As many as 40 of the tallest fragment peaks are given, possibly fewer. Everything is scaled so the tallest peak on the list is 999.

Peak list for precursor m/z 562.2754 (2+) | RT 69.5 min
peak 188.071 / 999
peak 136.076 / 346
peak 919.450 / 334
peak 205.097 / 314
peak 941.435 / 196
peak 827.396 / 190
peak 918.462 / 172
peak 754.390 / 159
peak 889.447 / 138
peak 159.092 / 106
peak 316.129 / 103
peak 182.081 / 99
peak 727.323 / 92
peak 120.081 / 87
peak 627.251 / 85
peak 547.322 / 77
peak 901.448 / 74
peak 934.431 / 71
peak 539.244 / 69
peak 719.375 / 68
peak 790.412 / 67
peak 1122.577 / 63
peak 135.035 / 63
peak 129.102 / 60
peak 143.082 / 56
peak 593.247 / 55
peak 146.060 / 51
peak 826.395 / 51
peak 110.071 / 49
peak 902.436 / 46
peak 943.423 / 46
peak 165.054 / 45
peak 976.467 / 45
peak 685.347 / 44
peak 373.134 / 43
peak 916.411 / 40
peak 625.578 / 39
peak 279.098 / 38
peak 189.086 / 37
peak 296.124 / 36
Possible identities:
- FSKAIGDAEW [good, 95%]
Elemental formula: C52H74N12O16
Calculated mass: 1122.5346 Da
Precursor neutral mass: 1122.536 Da
Fragment assignments: 120.08 -> F immonium | 159.09 -> W immonium | 205.10 -> y1 | 316.13 -> y2-H2O | 373.13 -> internal-GDAE | 547.32 -> b5 | 719.38 -> b7 | 790.41 -> b8 | 889.45 -> y8 | 901.45 -> b9-H2O | 902.44 -> b9-NH3 | 919.45 -> b9 | 976.47 -> y9

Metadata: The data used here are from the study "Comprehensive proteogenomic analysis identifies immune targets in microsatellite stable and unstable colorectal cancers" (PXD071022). Source species: Homo sapiens. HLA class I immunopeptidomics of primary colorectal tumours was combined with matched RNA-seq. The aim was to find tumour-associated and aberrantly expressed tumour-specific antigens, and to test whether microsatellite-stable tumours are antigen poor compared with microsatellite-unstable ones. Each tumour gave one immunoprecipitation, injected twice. Recorded for this sample: material: primary tumor tissue (colon); clinical group: colorectal adenocarcinoma; extract: HLA class I peptides (W6/32 immunoprecipitation). Protease digestion: not performed. These spectra were measured on Orbitrap Ascend.